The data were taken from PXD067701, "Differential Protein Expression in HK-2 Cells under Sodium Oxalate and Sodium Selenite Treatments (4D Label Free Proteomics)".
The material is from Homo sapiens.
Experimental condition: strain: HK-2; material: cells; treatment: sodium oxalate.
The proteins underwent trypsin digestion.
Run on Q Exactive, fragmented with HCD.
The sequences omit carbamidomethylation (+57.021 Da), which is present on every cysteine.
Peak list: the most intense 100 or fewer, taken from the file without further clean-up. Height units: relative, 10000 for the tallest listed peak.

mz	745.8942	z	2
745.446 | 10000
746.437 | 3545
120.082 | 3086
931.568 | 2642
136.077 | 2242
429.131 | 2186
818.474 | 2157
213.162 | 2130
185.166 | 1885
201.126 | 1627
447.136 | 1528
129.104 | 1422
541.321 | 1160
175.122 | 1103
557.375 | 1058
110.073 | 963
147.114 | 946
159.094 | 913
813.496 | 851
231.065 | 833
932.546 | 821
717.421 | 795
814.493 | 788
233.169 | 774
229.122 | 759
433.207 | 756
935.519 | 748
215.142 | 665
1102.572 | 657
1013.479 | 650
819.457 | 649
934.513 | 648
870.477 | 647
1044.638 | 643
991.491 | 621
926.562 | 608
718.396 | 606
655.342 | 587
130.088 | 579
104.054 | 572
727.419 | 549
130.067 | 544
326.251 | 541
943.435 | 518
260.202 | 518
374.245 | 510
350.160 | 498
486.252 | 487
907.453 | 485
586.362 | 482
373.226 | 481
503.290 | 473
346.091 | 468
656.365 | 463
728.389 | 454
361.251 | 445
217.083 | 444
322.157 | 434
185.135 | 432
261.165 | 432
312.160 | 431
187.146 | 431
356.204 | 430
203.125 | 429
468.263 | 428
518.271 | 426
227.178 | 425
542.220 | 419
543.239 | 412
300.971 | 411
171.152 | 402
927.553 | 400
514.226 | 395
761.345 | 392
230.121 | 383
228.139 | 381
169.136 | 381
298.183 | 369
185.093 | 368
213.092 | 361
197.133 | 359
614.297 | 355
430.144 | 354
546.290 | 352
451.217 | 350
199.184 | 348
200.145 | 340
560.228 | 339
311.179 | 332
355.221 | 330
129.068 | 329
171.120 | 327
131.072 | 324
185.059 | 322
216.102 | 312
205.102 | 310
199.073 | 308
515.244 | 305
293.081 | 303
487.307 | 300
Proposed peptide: DDDTIITTLENLK
How sure: 99%
PTMs: none; Elemental formula: C63H107N15O26; Monoisotopic mass: 1489.7512 Da; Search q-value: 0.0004; Organism: Homo sapiens; Precursor neutral mass: 1489.774 Da; Peptide ends: one end was not made by the enzyme
Annotation: 147.114 (y1); 260.202 (y2); 374.245 (y3); 503.290 (y4); 717.421 (y6); 818.474 (y7); 931.568 (y8); 1044.638 (y9); 231.065 (b2); 346.091 (b3); 447.136 (b4); 560.228 (b5); 129.104 (y1-H2O); 130.088 (y1-NH3); 486.252 (y4-NH3); 429.131 (b4-H2O); 542.220 (b5-H2O)